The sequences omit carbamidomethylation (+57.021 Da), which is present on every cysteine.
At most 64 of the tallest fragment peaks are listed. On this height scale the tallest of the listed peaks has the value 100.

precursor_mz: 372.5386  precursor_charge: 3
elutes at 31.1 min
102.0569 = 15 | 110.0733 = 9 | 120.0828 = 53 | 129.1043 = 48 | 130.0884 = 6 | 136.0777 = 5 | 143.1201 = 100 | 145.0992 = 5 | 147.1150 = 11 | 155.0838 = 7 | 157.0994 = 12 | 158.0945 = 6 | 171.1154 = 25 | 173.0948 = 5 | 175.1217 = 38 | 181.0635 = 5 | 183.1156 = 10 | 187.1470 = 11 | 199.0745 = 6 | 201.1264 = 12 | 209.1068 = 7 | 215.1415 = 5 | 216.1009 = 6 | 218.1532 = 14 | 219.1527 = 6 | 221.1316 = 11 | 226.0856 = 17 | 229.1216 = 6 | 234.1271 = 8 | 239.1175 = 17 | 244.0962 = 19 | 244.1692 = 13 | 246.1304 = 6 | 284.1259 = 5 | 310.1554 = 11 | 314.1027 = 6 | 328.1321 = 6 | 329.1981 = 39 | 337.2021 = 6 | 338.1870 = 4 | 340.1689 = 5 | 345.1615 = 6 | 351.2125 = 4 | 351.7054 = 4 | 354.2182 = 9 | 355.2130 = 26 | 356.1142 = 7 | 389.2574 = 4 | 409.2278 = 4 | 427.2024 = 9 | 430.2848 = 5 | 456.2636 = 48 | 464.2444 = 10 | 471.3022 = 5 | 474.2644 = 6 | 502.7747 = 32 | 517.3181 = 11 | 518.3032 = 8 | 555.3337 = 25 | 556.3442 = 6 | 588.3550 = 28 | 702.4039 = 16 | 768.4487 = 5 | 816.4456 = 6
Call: AVENFVTHAK
Certainty: 99%
Mods: none
Calculated mass: 1114.5771 Da
Precursor mass error: +15.1 ppm
Backbone bonds with an ion: 8 of 9
Observed mass: 1114.594 Da
Residues whose order the peaks leave open: A1-V2
What each peak is:
- 147.1150: y1
- 218.1532: y2
- 355.2130: y3
- 456.2636: y4
- 555.3337: y5
- 702.4039: y6
- 351.7054: y6 2+
- 816.4456: y7
- 171.1154: b2
- 129.1043: y1-H2O
- 130.0884: y1-NH3
- 201.1264: y2-NH3
- 337.2021: y3-H2O
- 338.1870: y3-NH3
- 464.2444: y8-H2O 2+
- 143.1201: a2
- 209.1068: int(HA)
- 216.1009: int(EN-CO)
- 226.0856: int(EN-H2O)
- 229.1216: int(VE)
- 239.1175: int(TH)
- 244.0962: int(EN)
- 310.1554: int(THA)
- 409.2278: int(VTHA)
- 102.0569: immonium E
- 110.0733: immonium H
- 120.0828: immonium F

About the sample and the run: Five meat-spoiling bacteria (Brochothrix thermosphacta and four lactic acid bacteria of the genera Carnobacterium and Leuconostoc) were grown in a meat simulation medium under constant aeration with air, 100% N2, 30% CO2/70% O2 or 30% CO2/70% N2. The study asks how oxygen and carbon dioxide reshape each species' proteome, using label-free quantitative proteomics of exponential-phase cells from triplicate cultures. Experimental condition: material: bacterial cells; medium: meat simulation medium; time: exponential growth phase. Proteolytic enzyme: trypsin. The peptide ions were fragmented by HCD; the mass spectrometer was Q Exactive HF-X.